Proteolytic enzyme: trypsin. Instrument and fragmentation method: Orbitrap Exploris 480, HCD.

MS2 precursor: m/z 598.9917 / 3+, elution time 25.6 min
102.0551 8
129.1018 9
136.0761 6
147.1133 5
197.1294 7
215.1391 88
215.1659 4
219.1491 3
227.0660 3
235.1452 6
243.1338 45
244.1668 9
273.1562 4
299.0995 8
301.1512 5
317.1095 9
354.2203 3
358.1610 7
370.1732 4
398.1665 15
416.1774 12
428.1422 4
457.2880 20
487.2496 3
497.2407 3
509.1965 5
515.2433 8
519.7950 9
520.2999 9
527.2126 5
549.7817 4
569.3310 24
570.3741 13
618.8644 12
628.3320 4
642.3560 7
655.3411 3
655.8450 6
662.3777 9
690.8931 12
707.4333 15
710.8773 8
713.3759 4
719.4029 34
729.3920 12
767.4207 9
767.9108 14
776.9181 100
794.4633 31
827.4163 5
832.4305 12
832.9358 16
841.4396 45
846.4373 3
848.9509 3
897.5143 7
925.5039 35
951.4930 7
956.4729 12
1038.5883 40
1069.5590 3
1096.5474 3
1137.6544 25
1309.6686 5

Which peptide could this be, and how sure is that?
LEDGGSVVLMSHLGRPK
Conf.: very high, 99%

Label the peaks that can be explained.
imm E at 102.06 | y1-H2O at 129.10 | y1 at 147.11 | a2 at 215.14 | b2 at 243.13 | y2 at 244.17 | int. GGSV at 301.15 | int. DGGS at 317.11 | y6++ at 354.22 | b3 at 358.16 | y4 at 457.29 | y9++ at 519.80 | y9++ isotope at 520.30 | y10++ at 569.33 | y5 at 570.37 | y11++ at 618.86 | y12++ at 662.38 | y13++ at 690.89 | y6 at 707.43 | y14++ at 719.40 | y15-H2O++ at 767.91 | y15++ at 776.92 | y7 at 794.46 | y16-H2O++ at 832.43 | y16-H2O++ isotope at 832.94 | y16++ at 841.44 | y8 at 925.50 | y9 at 1038.59 | y10 at 1137.65

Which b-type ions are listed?
b2 and b3.

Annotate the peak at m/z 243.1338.
That's b2 at m/z 243.1338, in other words the first 2 residues (LE), charge 1+.